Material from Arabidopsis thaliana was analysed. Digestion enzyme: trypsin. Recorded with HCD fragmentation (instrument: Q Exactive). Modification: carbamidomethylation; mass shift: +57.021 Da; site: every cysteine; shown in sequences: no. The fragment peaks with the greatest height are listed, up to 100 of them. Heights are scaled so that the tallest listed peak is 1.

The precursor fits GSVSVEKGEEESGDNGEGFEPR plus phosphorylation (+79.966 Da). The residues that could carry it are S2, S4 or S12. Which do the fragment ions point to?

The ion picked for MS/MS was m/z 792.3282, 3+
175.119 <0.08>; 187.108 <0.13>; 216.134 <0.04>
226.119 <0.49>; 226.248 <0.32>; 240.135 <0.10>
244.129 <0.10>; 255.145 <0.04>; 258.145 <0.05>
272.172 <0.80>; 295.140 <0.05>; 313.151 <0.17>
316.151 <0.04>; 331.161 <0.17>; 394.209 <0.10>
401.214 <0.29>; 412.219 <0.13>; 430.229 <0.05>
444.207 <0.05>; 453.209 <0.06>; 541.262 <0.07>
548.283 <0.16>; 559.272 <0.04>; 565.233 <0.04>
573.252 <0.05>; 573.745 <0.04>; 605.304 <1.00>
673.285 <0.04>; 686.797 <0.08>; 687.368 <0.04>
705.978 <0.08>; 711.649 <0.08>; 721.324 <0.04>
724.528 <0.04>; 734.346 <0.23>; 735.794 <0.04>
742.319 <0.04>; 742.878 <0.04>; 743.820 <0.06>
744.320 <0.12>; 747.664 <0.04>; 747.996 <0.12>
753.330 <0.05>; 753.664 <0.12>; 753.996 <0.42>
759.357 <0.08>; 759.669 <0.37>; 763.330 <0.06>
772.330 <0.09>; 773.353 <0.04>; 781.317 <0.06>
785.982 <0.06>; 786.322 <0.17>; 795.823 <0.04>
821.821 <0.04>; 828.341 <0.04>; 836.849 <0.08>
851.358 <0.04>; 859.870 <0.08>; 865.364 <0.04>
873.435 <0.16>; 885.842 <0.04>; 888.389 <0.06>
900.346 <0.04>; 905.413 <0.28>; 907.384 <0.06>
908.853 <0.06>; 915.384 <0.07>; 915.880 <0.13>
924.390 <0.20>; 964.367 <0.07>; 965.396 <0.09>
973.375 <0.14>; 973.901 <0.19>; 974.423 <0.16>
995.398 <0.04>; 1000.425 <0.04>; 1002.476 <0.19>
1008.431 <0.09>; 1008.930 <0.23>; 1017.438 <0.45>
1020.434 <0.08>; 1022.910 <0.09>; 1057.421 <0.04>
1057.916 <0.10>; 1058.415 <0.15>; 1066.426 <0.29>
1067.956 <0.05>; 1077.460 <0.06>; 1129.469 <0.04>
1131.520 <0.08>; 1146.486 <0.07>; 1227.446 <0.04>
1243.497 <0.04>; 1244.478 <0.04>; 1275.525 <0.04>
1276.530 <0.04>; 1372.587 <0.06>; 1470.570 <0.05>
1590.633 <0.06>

For b(4) at 331.161, b(9) at 873.435 and b(10) at 1002.476, S12 gives a match and placement on S4 gives none. Placement on S12 fits b(4) at 331.161, b(10) at 1002.476 and y(19)++ at 1066.426; placement on S2 does not. The modification lies on S12, hence GSVSVEKGEEES[Phospho]GDNGEGFEPR.

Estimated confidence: secure, 99%
Marked peaks:
* 605.304 = y(5)
* 272.172 = y(2)
* 226.119 = b(3)-H2O
* 1017.438 = y(19)-H3PO4++
* 759.669 = precursor-H3PO4+++
* 1066.426 = y(19)++
* 401.214 = y(3)
* 905.413 = y(8)
* 734.346 = y(6)
* 924.390 = y(17)-H3PO4++
* 1002.476 = b(10)
* 786.322 = precursor-H2O+++
* 331.161 = b(4)
* 313.151 = b(4)-H2O
* 873.435 = b(9)
* 548.283 = y(4)
* 1058.415 = y(19)-NH3++ M+1
* 973.375 = y(17)++
* 187.108 = internal SV
* 412.219 = b(5)-H2O
* 244.129 = b(3)
* 1057.916 = y(19)-NH3++
* 240.135 = internal EK-H2O
* 1022.910 = y(18)++
* 772.330 = b(16)-H3PO4++
* 859.870 = y(16)-H3PO4++
* 175.119 = y(1)
* 686.797 = b(14)-H3PO4++
* 836.849 = b(17)-H3PO4++
* 1020.434 = y(9)
* 1131.520 = b(11)
* 1146.486 = y(11)-H3PO4
* 964.367 = y(17)-H2O++
* 541.262 = b(6)-H2O
* 908.853 = y(16)++
* 1077.460 = y(10)
* 743.820 = b(15)-H3PO4++
* 453.209 = y(8)++
* 888.389 = y(8)-NH3
* 1590.633 = y(15)-H3PO4
* 1372.587 = b(14)-H3PO4
* 430.229 = b(5)
* 1470.570 = b(14)
* 258.145 = internal EK
* 444.207 = y(8)-H2O++
* 573.745 = y(11)-H3PO4++
* 773.353 = y(7)-H2O
* 687.368 = b(7)
* 1057.421 = y(19)-H2O++
* 255.145 = y(2)-NH3
* 1276.530 = y(12)-H3PO4 M+1
* 1275.525 = y(12)-H3PO4
* 900.346 = y(16)-NH3++
* 795.823 = y(15)-H3PO4++
* 316.151 = internal SVE
* 865.364 = b(18)-H3PO4++
* 559.272 = b(6)
* 885.842 = b(17)++
* 216.134 = a(3)